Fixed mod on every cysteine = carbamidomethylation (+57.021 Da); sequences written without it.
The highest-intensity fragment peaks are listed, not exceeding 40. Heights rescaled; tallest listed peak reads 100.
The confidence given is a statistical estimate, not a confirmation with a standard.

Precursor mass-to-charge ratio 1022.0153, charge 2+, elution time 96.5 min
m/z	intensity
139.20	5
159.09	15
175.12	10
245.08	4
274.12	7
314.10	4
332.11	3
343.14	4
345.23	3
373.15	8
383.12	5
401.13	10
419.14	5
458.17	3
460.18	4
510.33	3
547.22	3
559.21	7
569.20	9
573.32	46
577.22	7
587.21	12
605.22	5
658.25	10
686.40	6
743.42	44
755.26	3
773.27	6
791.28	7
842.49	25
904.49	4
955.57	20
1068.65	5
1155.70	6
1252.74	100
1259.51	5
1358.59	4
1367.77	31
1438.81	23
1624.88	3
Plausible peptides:
1. EDSSWADPSLLVGLPMAVR (prob. 99%)
Mods: none; Molecular formula: C90H143N23O29S; Calculated mass: 2042.0143 Da; Mass error: +0.9 ppm; Matched intensity: 88%; Backbone bonds with an ion: 15 of 18; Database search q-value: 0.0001; Residues whose order the peaks leave open: E1-D2, P15-M16, A17-V18
Peak annotations: {"y1": 175.12, "y3": 345.23, "y5": 573.32, "y6": 686.40, "y7": 743.42, "y8": 842.49, "y9": 955.57, "y10": 1068.65, "y11": 1155.70, "y12": 1252.74, "y13": 1367.77, "y14": 1438.81, "y15": 1624.88, "b2": 245.08, "b3": 332.11, "b4": 419.14, "b5": 605.22, "b7": 791.28, "b3-H2O": 314.10, "b4-H2O": 401.13, "b5-H2O": 587.21, "b6-H2O": 658.25, "b7-H2O": 773.27, "a5": 577.22, "SW internal": 274.12, "WAD internal": 373.15, "SWAD internal": 460.18, "imm(W)": 159.09}

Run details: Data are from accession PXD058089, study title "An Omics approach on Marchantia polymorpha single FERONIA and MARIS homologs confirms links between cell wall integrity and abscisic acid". The sample is from Marchantia polymorpha. Recorded for this sample: run type: fraction series; material: thallus with rhizoids; pooled conditions: Tak-1, Tak-2, Mpfer-1, Mpmri-1; extract: strong cation exchange fractionation; fraction: SCX fraction 5. Digestion protease: trypsin. MS2 spectra: HCD, acquired on Q Exactive Plus.